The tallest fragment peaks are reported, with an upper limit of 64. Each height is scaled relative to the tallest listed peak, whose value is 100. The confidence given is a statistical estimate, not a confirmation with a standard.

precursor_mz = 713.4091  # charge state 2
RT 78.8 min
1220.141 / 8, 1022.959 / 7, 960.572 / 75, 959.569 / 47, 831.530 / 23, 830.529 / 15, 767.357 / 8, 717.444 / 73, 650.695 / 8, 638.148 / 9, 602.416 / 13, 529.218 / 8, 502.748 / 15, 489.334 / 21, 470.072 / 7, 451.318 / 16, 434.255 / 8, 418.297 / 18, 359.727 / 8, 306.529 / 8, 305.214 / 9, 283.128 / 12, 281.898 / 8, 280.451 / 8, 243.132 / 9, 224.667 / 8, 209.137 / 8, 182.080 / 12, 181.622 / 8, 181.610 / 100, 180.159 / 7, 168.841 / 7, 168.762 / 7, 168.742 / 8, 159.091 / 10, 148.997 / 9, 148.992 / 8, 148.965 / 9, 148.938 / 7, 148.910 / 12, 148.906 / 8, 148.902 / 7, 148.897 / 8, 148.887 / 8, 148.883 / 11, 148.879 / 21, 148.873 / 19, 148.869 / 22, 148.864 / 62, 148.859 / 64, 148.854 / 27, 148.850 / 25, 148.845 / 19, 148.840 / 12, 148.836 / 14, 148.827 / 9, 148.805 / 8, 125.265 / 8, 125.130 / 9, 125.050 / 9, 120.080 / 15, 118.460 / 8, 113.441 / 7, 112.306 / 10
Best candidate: [+304.2071]-LALDIEIATY - 90%; or [+304.2071]-LALDLEIATY - 10%
Cleavages seen: 8 of 9
Residues whose order the peaks leave open: I7-A8
Marked peaks (first sequence):
| m/z | ion |
|---|---|
| 717.444 | b4 |
| 959.569 | b6 |
| 489.334 | b2 |
| 418.297 | b1 |
| 830.529 | b5 |
| 602.416 | b3 |
| 283.128 | y2 |
| 182.080 | y1 |
| 305.214 | intact tag |

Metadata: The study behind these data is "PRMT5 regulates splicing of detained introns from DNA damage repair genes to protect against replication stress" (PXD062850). Organism of origin: Homo sapiens. Protease for the digest: trypsin. MS2 spectra: HCD, acquired on Orbitrap Eclipse.